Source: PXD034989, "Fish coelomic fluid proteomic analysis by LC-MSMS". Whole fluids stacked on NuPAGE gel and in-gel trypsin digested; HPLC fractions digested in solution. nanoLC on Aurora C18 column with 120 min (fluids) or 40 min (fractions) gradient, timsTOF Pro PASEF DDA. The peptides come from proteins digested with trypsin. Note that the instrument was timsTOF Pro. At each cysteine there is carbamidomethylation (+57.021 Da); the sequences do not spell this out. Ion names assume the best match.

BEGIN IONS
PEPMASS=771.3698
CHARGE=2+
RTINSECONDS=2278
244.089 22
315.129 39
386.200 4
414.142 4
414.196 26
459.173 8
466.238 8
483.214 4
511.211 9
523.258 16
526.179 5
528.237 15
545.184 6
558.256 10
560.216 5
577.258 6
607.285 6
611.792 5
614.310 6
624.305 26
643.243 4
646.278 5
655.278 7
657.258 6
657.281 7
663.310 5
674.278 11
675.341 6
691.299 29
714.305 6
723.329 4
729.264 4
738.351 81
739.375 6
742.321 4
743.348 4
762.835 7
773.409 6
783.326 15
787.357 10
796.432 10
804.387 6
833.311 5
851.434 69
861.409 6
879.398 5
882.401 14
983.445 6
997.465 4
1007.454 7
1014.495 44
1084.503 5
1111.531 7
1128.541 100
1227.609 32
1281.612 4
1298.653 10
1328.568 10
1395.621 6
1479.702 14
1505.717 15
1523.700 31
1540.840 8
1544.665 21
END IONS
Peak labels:
y3 +YQR	466.238
y4 +G	523.258
y5 +T	624.305
y6 +N	738.351
y7 +I	851.434
y8 +Y	1014.495
y9 +N	1128.541
y10 +V	1227.609
y10++	614.310
y11 +A	1298.653
b2 +NE	244.089
b3 +A	315.129
b4 +V	414.196
b5 +N	528.237
b6 +Y	691.299
b7 +I	804.387
y5-NH3	607.285
y8-NH3	997.465
y11-NH3	1281.612
b5-NH3	511.211
b6-NH3	674.278
b7-NH3	787.357
a4	386.200
a6	663.310
Peptide call: NEAVNYINTGYQR - confident, 99%
PTMs: none; Elemental formula: C66H100N20O23; Calculated mass: 1540.7270 Da; Precursor error: -1.3 ppm; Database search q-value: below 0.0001; Neutral mass: 1540.725 Da
Looks chimeric with: VDEDTTVQVDM(+15.99)M(+15.99)K [z=2] - b4 459.173, b5 560.216, y5 655.278, y7 882.401, y8 983.445, y9 1084.503, y11 1328.568